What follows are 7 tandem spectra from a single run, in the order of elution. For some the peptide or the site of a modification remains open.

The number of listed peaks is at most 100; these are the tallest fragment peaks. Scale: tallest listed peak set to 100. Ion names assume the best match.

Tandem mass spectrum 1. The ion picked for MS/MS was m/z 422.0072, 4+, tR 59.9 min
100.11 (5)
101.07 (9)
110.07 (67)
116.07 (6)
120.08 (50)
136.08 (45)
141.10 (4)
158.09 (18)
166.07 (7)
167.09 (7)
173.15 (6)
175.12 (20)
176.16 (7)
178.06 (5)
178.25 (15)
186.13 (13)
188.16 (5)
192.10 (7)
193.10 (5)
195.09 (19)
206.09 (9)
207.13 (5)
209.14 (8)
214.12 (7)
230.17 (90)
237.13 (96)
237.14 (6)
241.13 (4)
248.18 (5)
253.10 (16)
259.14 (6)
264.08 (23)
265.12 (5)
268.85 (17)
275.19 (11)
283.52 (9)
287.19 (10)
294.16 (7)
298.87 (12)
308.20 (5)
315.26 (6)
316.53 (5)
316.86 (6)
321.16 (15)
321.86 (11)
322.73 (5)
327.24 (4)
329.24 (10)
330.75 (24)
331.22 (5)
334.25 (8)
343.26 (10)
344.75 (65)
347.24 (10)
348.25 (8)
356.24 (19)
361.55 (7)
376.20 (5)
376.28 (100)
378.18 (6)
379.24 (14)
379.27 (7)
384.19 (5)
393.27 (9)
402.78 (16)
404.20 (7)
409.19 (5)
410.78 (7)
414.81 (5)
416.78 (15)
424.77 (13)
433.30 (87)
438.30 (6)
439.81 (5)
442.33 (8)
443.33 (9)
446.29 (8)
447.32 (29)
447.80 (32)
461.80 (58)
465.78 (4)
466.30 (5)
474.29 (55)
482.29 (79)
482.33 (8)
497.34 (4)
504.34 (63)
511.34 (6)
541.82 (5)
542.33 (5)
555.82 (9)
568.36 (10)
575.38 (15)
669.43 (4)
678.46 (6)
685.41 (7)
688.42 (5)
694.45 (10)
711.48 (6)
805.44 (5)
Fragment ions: 376.28 [y_1]; 447.32 [y_2]; 504.34 [y_3]; 575.38 [y_4]; 343.26 [b_1]; 711.48 [b_4]; 356.24 [b_4 2+]; 424.77 [b_5 2+]; 283.52 [b_5 3+]; 482.29 [b_6 2+]; 321.86 [b_6 3+]; 555.82 [b_7 2+]; 482.33 [b_2-NH3]; 694.45 [b_4-NH3]; 347.24 [b_4-H2O 2+]; 315.26 [a_1]; 110.07 [imm(H)]; 120.08 [imm(F)]; 230.17 [intact tag]
Interpretation: (+229.16)-LRP(+15.99)VHDFAGAK(+229.16) (prob. 0.70) or (+229.16)-LRPVH(+15.99)DFAGAK(+229.16) (prob. 0.05)
The fragments leave the site open.

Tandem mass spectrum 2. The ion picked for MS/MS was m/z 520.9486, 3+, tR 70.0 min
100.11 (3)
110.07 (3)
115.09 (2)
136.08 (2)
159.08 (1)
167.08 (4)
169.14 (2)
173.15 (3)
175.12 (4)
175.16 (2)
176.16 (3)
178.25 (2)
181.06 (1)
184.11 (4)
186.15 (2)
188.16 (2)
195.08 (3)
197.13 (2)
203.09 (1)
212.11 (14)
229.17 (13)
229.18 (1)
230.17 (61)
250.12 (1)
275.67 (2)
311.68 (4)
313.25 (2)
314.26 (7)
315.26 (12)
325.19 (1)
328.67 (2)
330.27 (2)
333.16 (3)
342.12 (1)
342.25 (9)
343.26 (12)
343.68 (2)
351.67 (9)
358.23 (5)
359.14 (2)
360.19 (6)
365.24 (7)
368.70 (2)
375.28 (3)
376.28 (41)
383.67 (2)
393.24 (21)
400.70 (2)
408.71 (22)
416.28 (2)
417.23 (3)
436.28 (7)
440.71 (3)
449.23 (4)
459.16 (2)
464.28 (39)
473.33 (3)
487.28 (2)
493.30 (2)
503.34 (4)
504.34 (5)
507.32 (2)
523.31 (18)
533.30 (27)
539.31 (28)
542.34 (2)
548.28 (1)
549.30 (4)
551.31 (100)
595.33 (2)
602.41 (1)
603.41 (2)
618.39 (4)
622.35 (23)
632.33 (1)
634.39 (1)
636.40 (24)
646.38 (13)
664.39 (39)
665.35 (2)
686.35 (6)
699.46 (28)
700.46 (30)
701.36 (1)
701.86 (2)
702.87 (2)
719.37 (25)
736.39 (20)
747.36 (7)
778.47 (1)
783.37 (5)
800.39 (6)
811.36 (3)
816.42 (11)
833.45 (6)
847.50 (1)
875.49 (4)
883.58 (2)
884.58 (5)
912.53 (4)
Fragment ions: 376.28 [y_1]; 539.31 [y_2]; 686.35 [y_3]; 343.68 [y_3 2+]; 800.39 [y_4]; 400.70 [y_4 2+]; 449.23 [y_5 2+]; 393.24 [b_1]; 464.28 [b_2]; 551.31 [b_3]; 664.39 [b_4]; 875.49 [b_6]; 622.35 [y_3-CH4SO]; 311.68 [y_3-CH4SO 2+]; 736.39 [y_4-CH4SO]; 783.37 [y_4-NH3]; 368.70 [y_4-CH4SO 2+]; 833.45 [y_5-CH4SO]; 417.23 [y_5-CH4SO 2+]; 440.71 [y_5-NH3 2+]; 533.30 [b_3-H2O]; 646.38 [b_4-H2O]; 365.24 [a_1]; 436.28 [a_2]; 523.31 [a_3]; 636.40 [a_4]; 847.50 [a_6]; 159.08 [int(AS)]; 184.11 [int(PN-CO)]; 212.11 [int(PN)]; 325.19 [int(LPN)]; 359.14 [int(PNM(+15.99))]; 136.08 [imm(Y)]; 230.17 [intact tag]
Interpretation: (+229.16)-YASLPNM(+15.99)M(+31.99)K(+229.16) (prob. 0.90)
Modified residues: a TMT 6/10/11-plex tag on the N-terminus, oxidation on M7, dioxidation on M8 and a TMT 6/10/11-plex tag on K9 | Formula: C62[13C]8H115N13[15N]2O20S2 | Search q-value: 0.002 | Source protein: Electron transfer flavoprotein small subunit (Dhaf_2776, B8FX81) | Residues: 190-198

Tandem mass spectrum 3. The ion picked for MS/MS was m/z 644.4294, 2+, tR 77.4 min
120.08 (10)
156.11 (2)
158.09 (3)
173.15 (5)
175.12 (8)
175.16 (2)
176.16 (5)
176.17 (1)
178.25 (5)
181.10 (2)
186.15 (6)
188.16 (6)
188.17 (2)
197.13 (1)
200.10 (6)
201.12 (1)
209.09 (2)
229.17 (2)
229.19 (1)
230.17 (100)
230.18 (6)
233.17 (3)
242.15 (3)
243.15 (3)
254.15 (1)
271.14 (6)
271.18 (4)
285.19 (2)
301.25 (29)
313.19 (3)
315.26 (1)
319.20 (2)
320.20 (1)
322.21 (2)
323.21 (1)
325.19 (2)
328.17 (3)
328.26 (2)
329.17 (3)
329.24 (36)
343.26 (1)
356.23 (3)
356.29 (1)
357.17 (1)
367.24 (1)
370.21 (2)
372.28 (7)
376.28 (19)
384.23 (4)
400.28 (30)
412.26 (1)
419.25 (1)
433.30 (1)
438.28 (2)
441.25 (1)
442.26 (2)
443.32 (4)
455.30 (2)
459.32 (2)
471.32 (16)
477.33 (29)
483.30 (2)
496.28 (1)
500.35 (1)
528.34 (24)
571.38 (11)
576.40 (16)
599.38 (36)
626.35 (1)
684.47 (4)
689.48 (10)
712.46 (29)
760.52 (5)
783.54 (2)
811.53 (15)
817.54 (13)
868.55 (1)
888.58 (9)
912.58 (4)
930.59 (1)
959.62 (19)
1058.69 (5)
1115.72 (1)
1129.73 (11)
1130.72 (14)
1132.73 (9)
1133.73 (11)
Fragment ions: 376.28 [y_1]; 477.33 [y_2]; 576.40 [y_3]; 689.48 [y_4]; 760.52 [y_5]; 817.54 [y_6]; 888.58 [y_7]; 959.62 [y_8]; 329.24 [b_1]; 400.28 [b_2]; 471.32 [b_3]; 528.34 [b_4]; 599.38 [b_5]; 712.46 [b_6]; 811.53 [b_7]; 912.58 [b_8]; 459.32 [y_2-H2O]; 301.25 [a_1]; 372.28 [a_2]; 443.32 [a_3]; 500.35 [a_4]; 571.38 [a_5]; 684.47 [a_6]; 783.54 [a_7]; 200.10 [int(AAG)]; 201.12 [int(VT)]; 242.15 [int(GAL)]; 271.14 [int(AAGA)]; 313.19 [int(AGAL)]; 230.17 [intact tag]
Interpretation: (+229.16)-VAAGALVTK(+229.16) (prob. 0.99)
Modified residues: a TMT 6/10/11-plex tag on the N-terminus and a TMT 6/10/11-plex tag on K9 | Formula: C53[13C]8H108N12[15N]2O15 | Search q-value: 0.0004 | Source protein: UDP-3-O-(3-hydroxymyristoyl)-like protein (Dhaf_4502, B8FWK5) | Residues: 286-294 | Peptide ends: one end was not made by the enzyme

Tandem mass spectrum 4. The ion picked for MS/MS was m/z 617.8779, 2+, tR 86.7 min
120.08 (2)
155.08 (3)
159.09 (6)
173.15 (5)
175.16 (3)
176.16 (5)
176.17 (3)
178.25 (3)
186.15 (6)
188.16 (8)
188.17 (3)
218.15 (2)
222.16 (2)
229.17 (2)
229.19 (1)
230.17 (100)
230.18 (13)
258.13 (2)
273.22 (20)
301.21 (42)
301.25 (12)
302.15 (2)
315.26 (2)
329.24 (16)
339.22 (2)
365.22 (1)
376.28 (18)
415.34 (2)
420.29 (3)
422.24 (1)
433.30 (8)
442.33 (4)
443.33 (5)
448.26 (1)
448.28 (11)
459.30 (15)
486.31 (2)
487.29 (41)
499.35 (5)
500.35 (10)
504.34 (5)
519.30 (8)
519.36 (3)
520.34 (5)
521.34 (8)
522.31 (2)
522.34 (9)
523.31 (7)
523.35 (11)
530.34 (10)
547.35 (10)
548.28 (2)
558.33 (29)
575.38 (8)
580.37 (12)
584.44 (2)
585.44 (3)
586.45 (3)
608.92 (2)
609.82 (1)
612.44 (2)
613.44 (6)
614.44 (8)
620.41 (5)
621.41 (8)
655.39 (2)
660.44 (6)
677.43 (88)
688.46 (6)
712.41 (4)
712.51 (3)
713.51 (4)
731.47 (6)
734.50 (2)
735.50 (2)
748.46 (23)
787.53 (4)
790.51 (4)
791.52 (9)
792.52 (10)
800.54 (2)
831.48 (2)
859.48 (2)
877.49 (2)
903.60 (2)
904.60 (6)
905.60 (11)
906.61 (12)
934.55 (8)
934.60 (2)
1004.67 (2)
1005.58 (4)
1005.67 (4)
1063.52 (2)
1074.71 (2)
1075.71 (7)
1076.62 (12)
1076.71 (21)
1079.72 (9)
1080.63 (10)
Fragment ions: 376.28 [y_1]; 523.35 [y_2]; 580.37 [y_3]; 677.43 [y_4]; 339.22 [y_4 2+]; 748.46 [y_5]; 934.55 [y_6]; 301.21 [b_1]; 487.29 [b_2]; 558.33 [b_3]; 655.39 [b_4]; 712.41 [b_5]; 859.48 [b_6]; 273.22 [a_1]; 459.30 [a_2]; 530.34 [a_3]; 831.48 [a_6]; 302.15 [int(PGF)]; 120.08 [imm(F)]; 159.09 [imm(W)]; 230.17 [intact tag]
Interpretation: (+229.16)-AWAPGFK(+229.16) (prob. 0.99)
Modified residues: a TMT 6/10/11-plex tag on the N-terminus and a TMT 6/10/11-plex tag on K7 | Formula: C55[13C]8H93N11[15N]2O12 | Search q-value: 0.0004 | Source protein: Diaminopimelate decarboxylase (lysA, B8G0D4) | Residues: 44-50 | Peptide ends: one end was not made by the enzyme

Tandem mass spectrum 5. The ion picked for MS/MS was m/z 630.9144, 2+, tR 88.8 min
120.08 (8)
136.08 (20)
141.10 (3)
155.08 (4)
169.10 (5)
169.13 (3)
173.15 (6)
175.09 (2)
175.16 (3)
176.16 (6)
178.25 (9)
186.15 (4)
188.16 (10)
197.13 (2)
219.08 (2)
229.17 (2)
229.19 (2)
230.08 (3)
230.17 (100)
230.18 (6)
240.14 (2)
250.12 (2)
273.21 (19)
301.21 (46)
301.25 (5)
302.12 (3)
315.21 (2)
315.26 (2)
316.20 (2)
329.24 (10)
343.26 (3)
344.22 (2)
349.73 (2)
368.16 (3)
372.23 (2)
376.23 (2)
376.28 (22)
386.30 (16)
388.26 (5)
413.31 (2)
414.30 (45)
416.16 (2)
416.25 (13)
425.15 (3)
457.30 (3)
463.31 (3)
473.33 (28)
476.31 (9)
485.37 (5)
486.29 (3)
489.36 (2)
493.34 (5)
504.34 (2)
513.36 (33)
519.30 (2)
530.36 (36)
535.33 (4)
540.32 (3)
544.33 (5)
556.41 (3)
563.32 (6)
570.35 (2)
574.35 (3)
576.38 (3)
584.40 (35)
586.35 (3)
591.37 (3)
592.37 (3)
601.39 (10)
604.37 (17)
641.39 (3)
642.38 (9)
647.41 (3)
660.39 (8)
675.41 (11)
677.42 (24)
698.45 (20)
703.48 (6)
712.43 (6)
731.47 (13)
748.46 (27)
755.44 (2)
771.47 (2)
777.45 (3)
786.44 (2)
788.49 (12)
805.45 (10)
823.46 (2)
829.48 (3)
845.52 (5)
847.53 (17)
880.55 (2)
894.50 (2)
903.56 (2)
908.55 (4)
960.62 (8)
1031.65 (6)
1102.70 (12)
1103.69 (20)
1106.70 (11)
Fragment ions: 376.28 [y_1]; 473.33 [y_2]; 530.36 [y_3]; 677.42 [y_4]; 748.46 [y_5]; 847.53 [y_6]; 960.62 [y_7]; 301.21 [b_1]; 414.30 [b_2]; 513.36 [b_3]; 584.40 [b_4]; 731.47 [b_5]; 788.49 [b_6]; 660.39 [y_4-NH3]; 273.21 [a_1]; 386.30 [a_2]; 485.37 [a_3]; 556.41 [a_4]; 703.48 [a_5]; 155.08 [int(GP)]; 120.08 [imm(F)]; 230.17 [intact tag]
Interpretation: (+229.16)-AIVAFGPK(+229.16) (prob. 0.99)
Modified residues: a TMT 6/10/11-plex tag on the N-terminus and a TMT 6/10/11-plex tag on K8 | Formula: C55[13C]8H103N11[15N]2O13 | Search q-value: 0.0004 | Source protein: Alanine--glyoxylate transaminase (Dhaf_4850, B8G0A9) | Residues: 205-212 | Peptide ends: one end was not made by the enzyme

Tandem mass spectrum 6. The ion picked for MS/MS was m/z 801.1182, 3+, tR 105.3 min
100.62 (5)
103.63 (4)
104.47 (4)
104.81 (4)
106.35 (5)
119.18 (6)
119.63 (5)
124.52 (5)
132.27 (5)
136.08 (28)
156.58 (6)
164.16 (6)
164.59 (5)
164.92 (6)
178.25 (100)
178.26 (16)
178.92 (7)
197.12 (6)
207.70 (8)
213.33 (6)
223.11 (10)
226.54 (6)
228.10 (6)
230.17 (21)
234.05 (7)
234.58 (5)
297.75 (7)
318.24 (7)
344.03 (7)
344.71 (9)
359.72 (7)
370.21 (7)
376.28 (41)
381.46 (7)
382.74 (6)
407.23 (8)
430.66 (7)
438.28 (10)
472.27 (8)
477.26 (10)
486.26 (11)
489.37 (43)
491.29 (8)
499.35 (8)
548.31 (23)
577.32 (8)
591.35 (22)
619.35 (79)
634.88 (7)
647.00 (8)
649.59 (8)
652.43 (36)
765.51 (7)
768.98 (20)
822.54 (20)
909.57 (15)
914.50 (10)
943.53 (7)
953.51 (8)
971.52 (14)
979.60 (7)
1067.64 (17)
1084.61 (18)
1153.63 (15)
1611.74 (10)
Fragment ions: 376.28 [y_1]; 489.37 [y_2]; 652.43 [y_3]; 765.51 [y_4]; 822.54 [y_5]; 909.57 [y_6]; 1067.64 [y_8]; 491.29 [b_2]; 548.31 [b_3]; 619.35 [b_4]; 914.50 [b_7]; 971.52 [b_8]; 1084.61 [b_9]; 953.51 [b_8-H2O]; 1153.63 [b_10-H2O]; 591.35 [a_4]; 943.53 [a_8]; 136.08 [imm(Y)]; 230.17 [intact tag]
Interpretation: (+229.16)-AW(+3.99)GAPPTGISYGTSGLYLK(+229.16) (prob. 0.90)
Modified residues: a TMT 6/10/11-plex tag on the N-terminus, oxidation to kynurenine on W2 and a TMT 6/10/11-plex tag on K19 | Formula: C106[13C]8H175N23[15N]2O31 | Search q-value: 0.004 | Source protein: Peptidase U62 modulator of DNA gyrase (Dhaf_4087, B8FT80) | Residues: 328-346

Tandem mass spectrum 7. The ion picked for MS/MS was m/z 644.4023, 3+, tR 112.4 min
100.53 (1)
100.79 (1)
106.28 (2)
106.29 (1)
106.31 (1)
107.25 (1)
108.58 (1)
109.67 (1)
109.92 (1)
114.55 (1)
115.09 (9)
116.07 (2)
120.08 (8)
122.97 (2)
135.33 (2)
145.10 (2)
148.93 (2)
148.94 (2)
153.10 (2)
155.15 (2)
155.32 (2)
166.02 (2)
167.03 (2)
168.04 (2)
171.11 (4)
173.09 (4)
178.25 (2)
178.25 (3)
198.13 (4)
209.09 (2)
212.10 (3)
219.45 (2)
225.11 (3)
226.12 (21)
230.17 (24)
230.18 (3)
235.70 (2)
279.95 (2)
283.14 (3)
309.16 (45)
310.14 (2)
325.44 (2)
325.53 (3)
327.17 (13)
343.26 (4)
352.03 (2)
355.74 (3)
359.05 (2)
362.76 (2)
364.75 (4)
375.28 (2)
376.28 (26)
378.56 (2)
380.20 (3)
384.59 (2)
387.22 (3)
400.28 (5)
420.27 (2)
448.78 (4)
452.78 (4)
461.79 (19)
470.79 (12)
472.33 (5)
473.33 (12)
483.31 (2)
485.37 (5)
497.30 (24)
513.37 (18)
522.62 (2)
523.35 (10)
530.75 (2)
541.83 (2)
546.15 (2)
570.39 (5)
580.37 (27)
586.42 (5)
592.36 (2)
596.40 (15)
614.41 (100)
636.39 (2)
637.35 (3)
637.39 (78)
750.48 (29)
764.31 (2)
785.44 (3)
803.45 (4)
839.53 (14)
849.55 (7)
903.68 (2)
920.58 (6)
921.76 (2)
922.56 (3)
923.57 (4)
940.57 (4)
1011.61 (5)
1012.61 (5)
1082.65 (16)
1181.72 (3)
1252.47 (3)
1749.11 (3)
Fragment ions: 376.28 [y_1]; 523.35 [y_2]; 580.37 [y_3]; 637.39 [y_4]; 750.48 [y_5]; 849.55 [y_6]; 920.58 [y_7]; 343.26 [b_1]; 400.28 [b_2]; 513.37 [b_3]; 614.41 [b_4]; 839.53 [b_6]; 940.57 [b_7]; 1011.61 [b_8]; 1082.65 [b_9]; 1181.72 [b_10]; 596.40 [b_4-H2O]; 922.56 [b_7-H2O]; 485.37 [a_3]; 586.42 [a_4]; 145.10 [int(TA-CO)]; 171.11 [int(GL)]; 173.09 [int(TA)]; 198.13 [int(PQ-CO)]; 226.12 [int(PQ)]; 309.16 [int(TPQ-H2O)]; 327.17 [int(TPQ)]; 120.08 [imm(F)]; 230.17 [intact tag]; 923.57 [b_7-H2O isotope]; 1012.61 [b_8 isotope]
Interpretation: (+229.16)-LGLTPQTAAVLGGFK(+229.16) (prob. 0.99)
Modified residues: a TMT 6/10/11-plex tag on the N-terminus and a TMT 6/10/11-plex tag on K15 | Formula: C84[13C]8H153N19[15N]2O23 | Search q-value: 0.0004 | Source protein: 3-methyl-2-oxobutanoate hydroxymethyltransferase (panB, B8G1S3) | Residues: 137-151 | Peptide ends: one end was not made by the enzyme

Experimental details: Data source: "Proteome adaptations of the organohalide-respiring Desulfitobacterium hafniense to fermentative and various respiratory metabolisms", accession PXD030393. The sample derives from Desulfitobacterium hafniense DCB-2. The peptides result from digestion with trypsin. Peptides were fragmented with HCD and the spectra were recorded on Orbitrap Fusion Lumos.